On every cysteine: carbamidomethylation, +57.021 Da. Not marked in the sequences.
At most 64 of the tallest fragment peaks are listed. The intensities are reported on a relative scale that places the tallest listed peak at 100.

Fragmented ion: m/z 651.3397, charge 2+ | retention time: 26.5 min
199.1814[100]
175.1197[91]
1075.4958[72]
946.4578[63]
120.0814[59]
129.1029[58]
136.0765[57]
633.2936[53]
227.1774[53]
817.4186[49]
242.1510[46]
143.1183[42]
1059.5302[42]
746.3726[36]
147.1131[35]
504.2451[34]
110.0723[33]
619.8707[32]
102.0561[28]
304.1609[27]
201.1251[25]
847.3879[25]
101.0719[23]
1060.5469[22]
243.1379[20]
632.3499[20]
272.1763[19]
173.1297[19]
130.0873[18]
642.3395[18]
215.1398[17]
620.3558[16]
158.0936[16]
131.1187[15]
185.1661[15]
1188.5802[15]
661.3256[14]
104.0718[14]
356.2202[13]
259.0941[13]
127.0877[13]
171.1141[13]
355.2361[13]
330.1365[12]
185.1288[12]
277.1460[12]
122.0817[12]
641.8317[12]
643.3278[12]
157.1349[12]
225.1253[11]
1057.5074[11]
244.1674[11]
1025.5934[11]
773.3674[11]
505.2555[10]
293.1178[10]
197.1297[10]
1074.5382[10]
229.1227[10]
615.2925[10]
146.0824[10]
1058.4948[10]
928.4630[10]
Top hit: LLQ(deam)EALEAEER
Estimated probability: 0.99
Runners-up: nothing close
Modified residues: deamidation on Q3
Calculated monoisotopic mass: 1300.6511 Da
Cleavages seen: 9 of 10
Protein: PDZ and LIM domain protein 2 (PDLIM2, Q96JY6)
Protein's organism: Homo sapiens
Neutral mass: 1300.665 Da
Order taken from the database: A8-E9
Identified fragments:
Imm-E	102.0561
y1-17	158.0936
y1	175.1197
a2	199.1814
b2	227.1774
y2	304.1609
b3	356.2202
y4	504.2451
y5	633.2936
precursor-18(2+)	642.3395
y6	746.3726
y7	817.4186
y8	946.4578
y9	1075.4958
y10	1188.5802

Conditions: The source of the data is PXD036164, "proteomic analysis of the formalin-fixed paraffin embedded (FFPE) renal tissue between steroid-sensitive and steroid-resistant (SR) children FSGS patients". The sample comes from Homo sapiens. Protease: trypsin. Mass spectrometer Q Exactive HF, fragmentation HCD.